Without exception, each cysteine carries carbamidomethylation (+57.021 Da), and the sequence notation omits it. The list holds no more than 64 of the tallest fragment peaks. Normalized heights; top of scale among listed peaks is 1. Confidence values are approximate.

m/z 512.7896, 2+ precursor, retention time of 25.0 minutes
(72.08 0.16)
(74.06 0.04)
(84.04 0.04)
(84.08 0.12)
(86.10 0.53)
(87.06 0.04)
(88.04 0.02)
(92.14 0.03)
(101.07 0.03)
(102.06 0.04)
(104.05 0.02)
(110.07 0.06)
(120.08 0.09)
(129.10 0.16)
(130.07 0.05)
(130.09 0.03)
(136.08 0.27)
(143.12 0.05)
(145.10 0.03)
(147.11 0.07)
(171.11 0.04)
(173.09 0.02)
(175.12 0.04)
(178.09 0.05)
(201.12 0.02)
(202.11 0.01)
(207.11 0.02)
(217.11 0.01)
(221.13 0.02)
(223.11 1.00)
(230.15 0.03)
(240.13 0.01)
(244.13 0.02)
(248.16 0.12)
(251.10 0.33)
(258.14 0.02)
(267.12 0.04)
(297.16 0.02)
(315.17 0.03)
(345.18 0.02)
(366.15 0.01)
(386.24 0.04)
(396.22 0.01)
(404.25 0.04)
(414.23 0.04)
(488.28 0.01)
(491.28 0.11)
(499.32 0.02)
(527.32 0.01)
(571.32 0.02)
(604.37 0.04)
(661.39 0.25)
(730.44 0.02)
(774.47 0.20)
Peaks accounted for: 147.11 is y_1 +K; 248.16 is y_2 +T; 404.25 is y_4 +GV; 491.28 is y_5 +S; 604.37 is y_6 +I; 661.39 is y_7 +G; 774.47 is y_8 +L; 251.10 is b_2 +SY; 129.10 is y_1-H2O; 130.09 is y_1-NH3; 230.15 is y_2-H2O; 386.24 is y_4-H2O; 223.11 is a_2; 143.12 is LG-CO internal; 171.11 is LG internal; 201.12 is IS internal; 240.13 is GIS-H2O internal; 244.13 is SGV internal; 258.14 is GIS internal; 315.17 is GISG internal; 345.18 is SGVT internal; 72.08 is imm(V); 74.06 is imm(T); 84.08 is imm(K-NH3); 86.10 is imm(L/I); 136.08 is imm(Y)
Candidate: SYLGISGVTK
P(correct): 99%
Other possibilities: none close
Formula: C46H77N11O15 | Mass error: +4.5 ppm | Matched intensity: 82% | Cleavages seen: 7 of 9 | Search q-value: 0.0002 | Observed mass: 1023.565 Da | Order not shown by the fragments: S1-Y2, G7-V8

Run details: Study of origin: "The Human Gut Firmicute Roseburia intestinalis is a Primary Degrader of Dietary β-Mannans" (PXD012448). The sample under study is from Roseburia intestinalis L1-82. Sample conditions: strain: L1-82; genome: PRJNA30005; medium: YCFA with 0.5% acetylated galactoglucomannan; time: mid-exponential phase. Digested with trypsin. Fragmentation by HCD; spectra measured on Q Exactive.